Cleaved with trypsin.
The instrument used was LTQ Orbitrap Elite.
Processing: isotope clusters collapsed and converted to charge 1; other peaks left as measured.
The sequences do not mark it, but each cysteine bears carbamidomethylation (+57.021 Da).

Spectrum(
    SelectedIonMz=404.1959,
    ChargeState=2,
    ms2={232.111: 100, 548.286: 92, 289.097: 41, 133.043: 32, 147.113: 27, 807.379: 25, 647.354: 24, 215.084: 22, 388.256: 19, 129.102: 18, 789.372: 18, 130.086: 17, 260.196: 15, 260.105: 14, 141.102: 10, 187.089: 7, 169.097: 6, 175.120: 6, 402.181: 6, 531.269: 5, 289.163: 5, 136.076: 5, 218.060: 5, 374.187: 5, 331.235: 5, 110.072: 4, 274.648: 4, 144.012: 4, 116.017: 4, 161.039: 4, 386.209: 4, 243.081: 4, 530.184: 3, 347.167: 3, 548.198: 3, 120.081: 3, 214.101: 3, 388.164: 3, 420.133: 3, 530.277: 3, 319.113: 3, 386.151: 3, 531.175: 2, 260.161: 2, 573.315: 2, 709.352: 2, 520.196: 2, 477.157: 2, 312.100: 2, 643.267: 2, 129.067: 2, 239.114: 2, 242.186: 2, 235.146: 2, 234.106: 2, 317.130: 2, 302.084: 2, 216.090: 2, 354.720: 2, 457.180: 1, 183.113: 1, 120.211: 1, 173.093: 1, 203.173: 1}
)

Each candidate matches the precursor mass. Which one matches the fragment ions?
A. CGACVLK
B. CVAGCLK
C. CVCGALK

Choice C (CVCGALK).

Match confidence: 99%
Peak annotations: a2+ at 232.111, y5+ at 548.286, CGA internal at 289.097, a1+ at 133.043, y1+ at 147.113, y6+ at 647.354, y4+ at 388.256, y1-H2O+ at 129.102, y1-NH3+ at 130.086, y2+ at 260.196, b2+ at 260.105, CGAL internal at 402.181, y5-NH3+ at 531.269, CG internal at 218.060, y3+ at 331.235, y5++ at 274.648, b5-H2O+ at 530.184, b5+ at 548.198, VCGA internal at 388.164, b3+ at 420.133, b4+ at 477.157, b6-H2O+ at 643.267, GA internal at 129.067, y2-H2O+ at 242.186, VCG internal at 317.130